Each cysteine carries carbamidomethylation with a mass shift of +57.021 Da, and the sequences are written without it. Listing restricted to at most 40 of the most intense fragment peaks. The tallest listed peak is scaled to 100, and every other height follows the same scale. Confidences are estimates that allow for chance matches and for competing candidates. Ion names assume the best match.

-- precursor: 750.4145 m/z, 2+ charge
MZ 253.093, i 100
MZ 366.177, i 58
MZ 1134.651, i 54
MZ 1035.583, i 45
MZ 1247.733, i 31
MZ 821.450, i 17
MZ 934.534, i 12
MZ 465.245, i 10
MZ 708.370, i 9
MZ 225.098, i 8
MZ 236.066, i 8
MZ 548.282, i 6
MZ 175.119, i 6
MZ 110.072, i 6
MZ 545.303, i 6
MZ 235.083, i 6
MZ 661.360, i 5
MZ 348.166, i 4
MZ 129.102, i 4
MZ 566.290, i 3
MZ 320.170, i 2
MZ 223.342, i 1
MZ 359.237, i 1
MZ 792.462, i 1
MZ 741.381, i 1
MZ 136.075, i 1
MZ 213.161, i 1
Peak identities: immonium H at 110.07, immonium Y at 136.08, y1 at 175.12, internal IV at 213.16, a2 at 225.10, b2-H2O at 235.08, b2 at 253.09, b3-H2O at 348.17, y3 at 359.24, b3 at 366.18, b4 at 465.25, y5 at 545.30, b5-H2O at 548.28, b5 at 566.29, b6-H2O at 661.36, y6 at 708.37, b7 at 792.46, y7 at 821.45, y8 at 934.53, y9 at 1035.58, y10 at 1134.65, y11 at 1247.73
Potential peptides:
#1 DHIVTILYGELAR, 0.99
PTMs: none | Elemental formula: C68H110N18O20 | Calculated monoisotopic mass: 1498.8144 Da | Error: +0.0 ppm | Share of listed intensity explained: 96% | Backbone bonds with an ion: 9 of 12 | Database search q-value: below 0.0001 | Protein: Signal recognition particle 54 kDa protein (srp54, A0A060HKW9) | Residues: 72-84 | Species: Nitrososphaera viennensis | Neutral mass: 1498.814 Da

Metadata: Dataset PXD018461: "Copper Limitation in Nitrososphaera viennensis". The sample was taken from Nitrososphaera viennensis EN76. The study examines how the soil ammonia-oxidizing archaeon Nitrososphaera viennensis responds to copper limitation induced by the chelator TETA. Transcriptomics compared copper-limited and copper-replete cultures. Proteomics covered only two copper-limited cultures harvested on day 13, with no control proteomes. Conditions of this sample: strain: EN76; material: cells; treatment: copper limitation (TETA chelator); time: 13 days; extract: TRIzol protein extract. Proteolysis: trypsin. The instrument was Q Exactive Plus. These are deconvoluted peaks, so an ion of higher charge, the precursor included, can appear at its 1+ m/z.